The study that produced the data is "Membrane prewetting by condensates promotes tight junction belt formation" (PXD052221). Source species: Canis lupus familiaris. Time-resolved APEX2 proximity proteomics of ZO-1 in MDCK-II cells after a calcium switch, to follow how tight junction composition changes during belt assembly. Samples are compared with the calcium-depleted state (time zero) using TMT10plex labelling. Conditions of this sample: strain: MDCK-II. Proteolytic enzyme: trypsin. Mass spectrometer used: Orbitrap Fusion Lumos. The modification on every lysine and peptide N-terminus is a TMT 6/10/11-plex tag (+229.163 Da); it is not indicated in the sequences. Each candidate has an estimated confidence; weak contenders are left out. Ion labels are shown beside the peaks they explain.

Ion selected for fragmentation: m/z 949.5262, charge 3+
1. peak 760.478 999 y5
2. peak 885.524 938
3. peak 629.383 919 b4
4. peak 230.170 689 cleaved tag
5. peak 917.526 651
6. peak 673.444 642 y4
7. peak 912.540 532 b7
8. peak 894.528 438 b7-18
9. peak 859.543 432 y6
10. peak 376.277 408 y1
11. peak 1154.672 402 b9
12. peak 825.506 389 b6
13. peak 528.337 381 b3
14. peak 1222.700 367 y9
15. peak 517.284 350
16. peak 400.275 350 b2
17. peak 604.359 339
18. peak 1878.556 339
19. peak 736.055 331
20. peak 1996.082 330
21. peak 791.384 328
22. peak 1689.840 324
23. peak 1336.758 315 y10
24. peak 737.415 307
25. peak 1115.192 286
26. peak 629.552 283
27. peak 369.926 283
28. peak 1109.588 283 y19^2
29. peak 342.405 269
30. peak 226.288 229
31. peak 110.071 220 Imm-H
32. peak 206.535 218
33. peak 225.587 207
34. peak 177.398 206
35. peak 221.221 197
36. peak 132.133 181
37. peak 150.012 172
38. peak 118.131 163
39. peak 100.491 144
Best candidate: GIQTPVSIEADAVNPEHVSPSLK
Estimated probability: 0.99
Modifications: only the fixed ones
Chemical formula: C120[13C]8H210N30[15N]2O40
Calculated mass: 2845.5591 Da
Error: -0.8 ppm
Matched intensity: 52%
Bonds covered: 12 of 22
From protein: Caspase 10 (CASP10, A0A8C0TGH3)
Protein positions: 363-385